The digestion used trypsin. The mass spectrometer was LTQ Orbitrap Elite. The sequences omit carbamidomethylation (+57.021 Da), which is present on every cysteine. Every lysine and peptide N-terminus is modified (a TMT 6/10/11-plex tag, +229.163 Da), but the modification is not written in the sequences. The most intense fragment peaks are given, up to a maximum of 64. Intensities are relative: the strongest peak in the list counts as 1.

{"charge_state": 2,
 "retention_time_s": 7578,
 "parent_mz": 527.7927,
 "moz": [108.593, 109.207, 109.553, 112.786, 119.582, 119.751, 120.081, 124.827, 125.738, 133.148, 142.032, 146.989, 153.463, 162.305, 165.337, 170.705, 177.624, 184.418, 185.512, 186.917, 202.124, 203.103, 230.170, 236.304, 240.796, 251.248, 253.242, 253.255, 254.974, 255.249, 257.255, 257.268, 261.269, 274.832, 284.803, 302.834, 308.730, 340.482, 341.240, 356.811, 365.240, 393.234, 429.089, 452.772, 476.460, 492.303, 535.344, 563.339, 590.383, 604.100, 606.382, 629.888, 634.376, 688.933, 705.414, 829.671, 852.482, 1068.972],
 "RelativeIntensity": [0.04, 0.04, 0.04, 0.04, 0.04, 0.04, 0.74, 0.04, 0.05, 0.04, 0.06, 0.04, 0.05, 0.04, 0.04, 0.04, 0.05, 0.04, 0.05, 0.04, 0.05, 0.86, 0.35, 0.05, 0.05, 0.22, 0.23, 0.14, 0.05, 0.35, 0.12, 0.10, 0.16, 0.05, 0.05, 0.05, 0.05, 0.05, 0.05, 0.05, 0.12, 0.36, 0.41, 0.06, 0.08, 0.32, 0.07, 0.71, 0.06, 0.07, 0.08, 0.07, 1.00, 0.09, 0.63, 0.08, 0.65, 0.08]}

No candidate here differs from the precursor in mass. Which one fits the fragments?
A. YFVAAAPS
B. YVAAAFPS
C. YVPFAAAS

Choice B, YVAAAFPS. Ion types: b and y; matched: 3 for A, 7 for B and 2 for C.

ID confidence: 98%
Assigned peaks: 203.103 -> y2 | 393.234 -> b1 | 492.303 -> b2 | 563.339 -> b3 | 634.376 -> b4 | 705.414 -> b5 | 852.482 -> b6 | 365.240 -> a1 | 535.344 -> a3 | 606.382 -> a4 | 120.081 -> immonium F | 230.170 -> intact tag